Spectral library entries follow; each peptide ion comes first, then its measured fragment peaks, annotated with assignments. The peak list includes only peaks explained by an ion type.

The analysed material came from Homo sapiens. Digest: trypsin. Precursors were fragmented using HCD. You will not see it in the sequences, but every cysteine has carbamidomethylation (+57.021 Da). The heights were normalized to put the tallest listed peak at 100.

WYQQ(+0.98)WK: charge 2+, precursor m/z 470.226
129.10 18 y1-H2O
130.09 21 y1-NH3
136.08 23 imm. Y
147.11 30 y1
159.09 100 imm. W
322.16 34 a2
333.19 42 y2
350.15 4 b2
421.18 11 internal YQQ(+0.98)
444.23 17 y3-H2O
461.19 4 b3-NH3
462.24 5 y3
572.29 16 y4-H2O
573.27 27 y4-NH3
753.36 55 y5
Confidence: 0.98